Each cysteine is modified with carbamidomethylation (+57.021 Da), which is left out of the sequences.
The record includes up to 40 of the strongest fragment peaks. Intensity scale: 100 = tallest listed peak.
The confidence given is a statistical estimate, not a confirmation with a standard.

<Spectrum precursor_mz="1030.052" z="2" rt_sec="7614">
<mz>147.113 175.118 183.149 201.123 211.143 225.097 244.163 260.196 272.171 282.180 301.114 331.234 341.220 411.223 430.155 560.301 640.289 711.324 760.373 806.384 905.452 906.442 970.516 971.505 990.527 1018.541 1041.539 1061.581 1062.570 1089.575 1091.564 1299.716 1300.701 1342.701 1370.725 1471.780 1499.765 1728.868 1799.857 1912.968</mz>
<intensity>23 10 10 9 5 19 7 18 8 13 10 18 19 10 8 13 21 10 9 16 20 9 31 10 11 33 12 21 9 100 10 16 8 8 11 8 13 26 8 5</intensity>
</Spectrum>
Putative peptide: REMIFEVLAPLAENDAIK
How sure: secure
PTMs: none; Chemical formula: C92H151N23O28S; Theoretical neutral mass: 2058.0820 Da; Bond coverage: 10 of 17; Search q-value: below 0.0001; Source protein: Rap1 GTPase-GDP dissociation stimulator 1 (RAP1GDS1, P52306); Protein's organism: Homo sapiens; Neutral mass: 2058.089 Da; Order not shown by the fragments: R1-E6, P10-L11, N14-D15
Fragment annotation:
m/z 147.11: y1
m/z 183.15: internal-PL-CO
m/z 211.14: internal-PL
m/z 260.20: y2
m/z 282.18: internal-LAP
m/z 301.11: internal-NDA
m/z 331.23: y3
m/z 411.22: internal-PLAE
m/z 430.16: internal-AEND
m/z 560.30: y5
m/z 640.29: internal-PLAEND
m/z 760.37: y7
m/z 806.38: b6
m/z 905.45: b7
m/z 970.52: y9
m/z 1018.54: b8
m/z 1041.54: y10
m/z 1061.58: a9
m/z 1089.58: b9
m/z 1299.72: b11
m/z 1370.73: b12
m/z 1499.77: b13
m/z 1728.87: b15
m/z 1912.97: b17

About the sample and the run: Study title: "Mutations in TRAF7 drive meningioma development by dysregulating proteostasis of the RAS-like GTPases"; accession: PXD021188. Source species: Homo sapiens. Sample details: material: primary meningeal cells; extract: tryptic digest, total proteome. Enzymatic digestion was performed using trypsin. Spectra from Q Exactive HF.